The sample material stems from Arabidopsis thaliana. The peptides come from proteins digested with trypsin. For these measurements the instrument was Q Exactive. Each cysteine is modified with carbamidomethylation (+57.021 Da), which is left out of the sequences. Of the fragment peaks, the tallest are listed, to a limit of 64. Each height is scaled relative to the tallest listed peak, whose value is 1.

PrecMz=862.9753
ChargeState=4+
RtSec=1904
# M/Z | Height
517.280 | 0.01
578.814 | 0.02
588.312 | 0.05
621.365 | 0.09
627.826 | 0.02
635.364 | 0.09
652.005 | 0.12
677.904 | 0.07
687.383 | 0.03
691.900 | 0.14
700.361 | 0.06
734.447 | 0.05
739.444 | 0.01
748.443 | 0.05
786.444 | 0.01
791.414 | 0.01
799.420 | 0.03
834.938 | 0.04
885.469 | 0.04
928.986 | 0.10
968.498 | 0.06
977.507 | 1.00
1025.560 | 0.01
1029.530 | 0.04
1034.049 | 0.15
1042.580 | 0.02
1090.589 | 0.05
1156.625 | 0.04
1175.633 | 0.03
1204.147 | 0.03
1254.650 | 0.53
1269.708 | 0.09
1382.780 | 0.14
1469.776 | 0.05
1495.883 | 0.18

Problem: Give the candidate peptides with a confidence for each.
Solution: IKEAEEKTLGGILLPSTAQSKPQGGEVVAVGEGR
How sure: 0.99

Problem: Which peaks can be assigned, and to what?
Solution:
ion	m/z
y5+	517.280
b11++	578.814
y6+	588.312
y13++	627.826
b12++	635.364
y20+++	652.005
y7+	687.383
b13++	691.900
b6+	700.361
b14-H2O++	739.444
b14++	748.443
y8+	786.444
y16++	799.420
y17++	834.938
y18++	885.469
y19++	928.986
y20-H2O++	968.498
y20++	977.507
b9-NH3+	1025.560
y11+	1029.530
y21++	1034.049
b9+	1042.580
y22++	1090.589
b11+	1156.625
y24++	1175.633
y25++	1204.147
y13+	1254.650
b12+	1269.708
b13+	1382.780
y15+	1469.776
b14+	1495.883

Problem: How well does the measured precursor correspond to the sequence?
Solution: The calculated m/z equals 862.9716; accordingly, the error equals +4.3 ppm.

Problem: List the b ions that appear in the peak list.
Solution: b6, b9, b11, b12, b13 and b14.

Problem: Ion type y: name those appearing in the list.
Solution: y5, y6, y7, y8, y11, y13, y15, y16, y17, y18, y19, y20, y21, y22, y24 and y25.